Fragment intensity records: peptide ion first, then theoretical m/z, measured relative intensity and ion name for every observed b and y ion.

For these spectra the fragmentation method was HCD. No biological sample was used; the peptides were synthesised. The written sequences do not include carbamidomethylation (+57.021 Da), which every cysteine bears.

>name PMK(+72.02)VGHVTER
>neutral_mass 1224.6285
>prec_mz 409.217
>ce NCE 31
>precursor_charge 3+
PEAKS
997.543; 5.0 (y8+)
797.426; 56.0 (y7+)
722.365; 15.9 (b6+)
698.358; 74.8 (y6+)
641.337; 13.5 (y5+)
585.307; 11.5 (b5+)
564.795; 66.8 (y9++)
528.285; 6.6 (b4+)
526.266; 2.4 (b9++)
504.278; 100.0 (y4+)
499.275; 67.9 (y8++)
461.744; 1.0 (b8++)
429.217; 15.6 (b3+)
411.221; 6.1 (b7++)
405.209; 86.7 (y3+)
399.217; 28.8 (y7++)
361.686; 41.8 (b6++)
349.683; 24.6 (y6++)
321.172; 26.5 (y5++)
304.162; 18.5 (y2+)
293.157; 1.8 (b5++)
264.646; 0.1 (b4++)
229.101; 23.5 (b2+)
175.119; 58.5 (y1+)

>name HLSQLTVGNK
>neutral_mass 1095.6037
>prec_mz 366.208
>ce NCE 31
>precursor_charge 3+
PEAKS
836.462; 1.1 (b8+)
579.325; 97.1 (b5+)
518.293; 31.8 (y5+)
480.280; 0.1 (y9++)
466.241; 30.8 (b4+)
423.738; 0.4 (y8++)
417.246; 5.9 (y4+)
390.224; 6.0 (b7++)
318.177; 100.0 (y3+)
290.166; 21.2 (b5++)
261.156; 28.0 (y2+)
259.650; 7.0 (y5++)
251.150; 20.6 (b2+)
209.126; 0.9 (y4++)
147.113; 93.9 (y1+)
131.081; 12.9 (y2++)

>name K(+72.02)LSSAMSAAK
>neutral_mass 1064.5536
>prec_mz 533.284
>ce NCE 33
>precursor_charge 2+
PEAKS
865.445; 24.4 (y9+)
752.361; 96.1 (y8+)
690.349; 15.0 (b6+)
665.329; 15.6 (y7+)
507.260; 14.7 (y5+)
401.239; 15.3 (b3+)
376.219; 14.5 (y4+)
314.207; 29.7 (b2+)
289.187; 14.3 (y3+)
218.150; 15.7 (y2+)
147.113; 100.0 (y1+)

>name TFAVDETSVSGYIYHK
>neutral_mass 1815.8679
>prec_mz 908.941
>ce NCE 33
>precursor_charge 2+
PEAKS
1568.759; 11.3 (y14+)
1497.722; 15.0 (y13+)
1398.654; 44.1 (y12+)
1370.647; 0.9 (b13+)
1283.627; 22.9 (y11+)
1154.584; 31.1 (y10+)
1053.536; 30.7 (y9+)
966.504; 14.1 (y8+)
867.436; 40.8 (y7+)
784.883; 1.4 (y14++)
780.404; 16.7 (y6+)
764.346; 1.0 (b7+)
723.382; 5.7 (y5+)
699.830; 0.9 (y12++)
663.298; 2.4 (b6+)
560.319; 15.4 (y4+)
534.256; 3.4 (b5+)
447.235; 34.4 (y3+)
419.229; 4.1 (b4+)
320.160; 79.4 (b3+)
284.172; 32.0 (y2+)
249.123; 100.0 (b2+)
147.113; 17.6 (y1+)

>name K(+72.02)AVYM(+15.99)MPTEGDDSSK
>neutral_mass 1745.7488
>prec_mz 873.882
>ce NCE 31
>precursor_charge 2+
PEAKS
1546.640; 2.9 (y14+)
1475.603; 5.2 (y13+)
1376.534; 10.2 (y12+)
1213.471; 5.7 (y11+)
1066.436; 38.1 (y10+)
935.395; 100.0 (y9+)
838.342; 4.1 (y8+)
812.368; 3.6 (b6+)
773.824; 2.2 (y14++)
738.305; 0.8 (y13++)
737.295; 4.7 (y7+)
681.328; 4.6 (b5+)
656.283; 1.5 (b11++)
608.252; 21.9 (y6+)
607.239; 4.1 (y11++)
570.259; 1.3 (b9++)
551.231; 3.8 (y5+)
534.292; 6.6 (b4+)
505.738; 1.8 (b8++)
468.201; 5.5 (y9++)
436.204; 10.4 (y4+)
371.229; 51.4 (b3+)
321.177; 2.2 (y3+)
272.160; 52.3 (b2+)
234.145; 3.4 (y2+)
147.113; 9.4 (y1+)

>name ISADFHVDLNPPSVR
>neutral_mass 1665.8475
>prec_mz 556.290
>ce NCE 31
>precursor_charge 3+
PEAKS
1133.606; 14.7 (y10+)
998.494; 7.4 (b9+)
996.547; 40.6 (y9+)
897.479; 33.4 (y8+)
885.410; 11.7 (b8+)
782.452; 5.7 (y7+)
777.389; 47.2 (y14++)
733.873; 26.1 (y13++)
671.315; 8.2 (b6+)
669.368; 27.3 (y6+)
567.307; 30.4 (y10++)
555.325; 100.0 (y5+)
458.272; 56.7 (y4+)
449.243; 4.2 (y8++)
361.219; 16.9 (y3+)
336.161; 3.0 (b6++)
335.188; 18.2 (y6++)
278.166; 49.3 (y5++)
274.187; 2.8 (y2+)
272.160; 6.5 (b3+)
229.640; 6.5 (y4++)
201.123; 35.2 (b2+)
175.119; 67.8 (y1+)